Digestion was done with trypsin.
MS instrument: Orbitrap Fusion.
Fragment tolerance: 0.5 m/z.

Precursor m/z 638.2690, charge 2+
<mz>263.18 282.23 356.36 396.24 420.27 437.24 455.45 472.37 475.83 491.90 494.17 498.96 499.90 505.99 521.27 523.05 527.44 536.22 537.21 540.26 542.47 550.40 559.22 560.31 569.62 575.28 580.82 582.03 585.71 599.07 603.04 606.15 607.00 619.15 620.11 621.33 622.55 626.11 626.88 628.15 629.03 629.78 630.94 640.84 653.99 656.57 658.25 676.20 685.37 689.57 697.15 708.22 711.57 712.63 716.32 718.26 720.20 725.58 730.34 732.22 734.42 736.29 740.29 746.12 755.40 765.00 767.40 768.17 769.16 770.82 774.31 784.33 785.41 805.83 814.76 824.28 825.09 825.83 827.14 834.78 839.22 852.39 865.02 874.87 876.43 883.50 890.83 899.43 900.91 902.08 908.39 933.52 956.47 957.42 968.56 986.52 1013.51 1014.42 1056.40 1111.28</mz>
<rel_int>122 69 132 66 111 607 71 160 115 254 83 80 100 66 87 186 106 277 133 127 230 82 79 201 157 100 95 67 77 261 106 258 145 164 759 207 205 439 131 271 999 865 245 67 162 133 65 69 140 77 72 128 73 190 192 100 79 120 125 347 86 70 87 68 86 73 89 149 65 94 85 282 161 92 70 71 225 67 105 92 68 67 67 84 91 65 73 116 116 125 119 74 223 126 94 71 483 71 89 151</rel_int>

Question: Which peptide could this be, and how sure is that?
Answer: M[Oxidation]DGGDFTVFDR (firm, 99%)

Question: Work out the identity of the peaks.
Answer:
437.24,y_3
536.22,y_4
784.33,y_6
899.43,y_7
956.47,y_8
1013.51,y_9
263.18,b_2
740.29,b_7
839.22,b_8
986.52,b_9
767.40,y_6-17
629.03,p-18(2+)
537.21,y_4 iso1
785.41,y_6 iso1
957.42,y_8 iso1
1014.42,y_9 iso1

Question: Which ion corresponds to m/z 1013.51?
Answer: What appears at m/z 1013.51 is y_9, namely the last 9 residues (GGDFTVFDR), charge 1+.

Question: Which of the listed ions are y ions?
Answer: y3, y4, y6, y7, y8 and y9.

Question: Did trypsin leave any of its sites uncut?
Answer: No missed sites.